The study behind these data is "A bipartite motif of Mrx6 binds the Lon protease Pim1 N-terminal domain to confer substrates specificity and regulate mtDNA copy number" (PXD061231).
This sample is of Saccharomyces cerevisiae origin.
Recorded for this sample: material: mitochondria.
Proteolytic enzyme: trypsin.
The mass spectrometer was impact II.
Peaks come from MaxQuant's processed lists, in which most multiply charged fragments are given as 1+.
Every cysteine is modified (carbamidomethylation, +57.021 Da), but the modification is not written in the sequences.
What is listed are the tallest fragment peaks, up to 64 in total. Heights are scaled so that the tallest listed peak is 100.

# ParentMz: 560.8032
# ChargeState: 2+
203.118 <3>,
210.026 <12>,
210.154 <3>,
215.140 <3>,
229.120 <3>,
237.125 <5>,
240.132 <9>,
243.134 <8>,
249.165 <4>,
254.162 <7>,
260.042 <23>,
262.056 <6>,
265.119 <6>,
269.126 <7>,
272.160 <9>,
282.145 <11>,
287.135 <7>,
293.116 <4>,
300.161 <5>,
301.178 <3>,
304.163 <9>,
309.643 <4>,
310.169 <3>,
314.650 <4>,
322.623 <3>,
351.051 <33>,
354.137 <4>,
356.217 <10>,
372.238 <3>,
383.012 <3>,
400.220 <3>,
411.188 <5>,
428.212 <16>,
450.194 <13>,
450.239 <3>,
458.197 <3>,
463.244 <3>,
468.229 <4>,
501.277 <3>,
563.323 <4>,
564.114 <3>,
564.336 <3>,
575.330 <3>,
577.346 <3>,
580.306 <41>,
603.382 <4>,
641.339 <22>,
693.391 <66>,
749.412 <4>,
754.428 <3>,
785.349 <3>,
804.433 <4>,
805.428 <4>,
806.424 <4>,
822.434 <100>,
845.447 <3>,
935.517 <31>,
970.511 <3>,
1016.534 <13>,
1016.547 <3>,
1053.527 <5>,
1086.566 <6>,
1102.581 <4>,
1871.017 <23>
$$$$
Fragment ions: 304.163 [y(2) +ER], 580.306 [y(4) +IY], 693.391 [y(5) +L], 822.434 [y(6) +E], 935.517 [y(7) +I], 428.212 [b(4)], 287.135 [y(2)-17], 450.194 [y(3)-17], 282.145 [b(3)-17], 411.188 [b(4)-17], 400.220 [a(4)], 215.140 [internal-IE-28], 243.134 [internal-IE], 356.217 [internal-IEL]
First choice: NAIELIYER
Probability correct: 99%
Modifications: none | Elemental formula: C50H81N13O16 | Calculated monoisotopic mass: 1119.5924 Da | Error: -0.5 ppm | Backbone bonds with an ion: 5 of 8 | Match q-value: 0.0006 | Protein: Ribonuclease P protein component, mitochondrial (RPM2, Q02773) | Protein's organism: Saccharomyces cerevisiae